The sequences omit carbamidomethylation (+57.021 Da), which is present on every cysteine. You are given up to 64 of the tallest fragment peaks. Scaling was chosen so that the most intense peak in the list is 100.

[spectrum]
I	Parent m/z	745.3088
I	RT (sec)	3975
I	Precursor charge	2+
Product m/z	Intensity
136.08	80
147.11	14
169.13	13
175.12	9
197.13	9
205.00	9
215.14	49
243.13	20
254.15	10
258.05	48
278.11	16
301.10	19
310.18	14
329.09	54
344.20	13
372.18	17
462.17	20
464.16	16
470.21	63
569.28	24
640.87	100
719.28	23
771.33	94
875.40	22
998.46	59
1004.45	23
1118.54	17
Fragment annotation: y1 +K (147.11), y2 +Y (310.18), y3 +C (470.21), y4 +V (569.28), y6 +SD (771.33), y8 +NI (998.46), b2 +CN(-17.03) (258.05), b3 +A (329.09), b6 +YNI (719.28), a3 (301.10), internal YN (278.11), internal SDVC (462.17), Imm-Y (136.08)
Peptide call: CN(-17.03)AYNISDVCYK
Posterior probability: 0.75

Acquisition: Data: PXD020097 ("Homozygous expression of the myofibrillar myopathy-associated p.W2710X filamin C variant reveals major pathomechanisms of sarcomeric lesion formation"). Sample organism: Mus musculus. The sample: material: soleus muscle fiber sarcoplasm, laser-microdissected; extract: tryptic digest. The digestion used trypsin. MS/MS acquired on Q Exactive.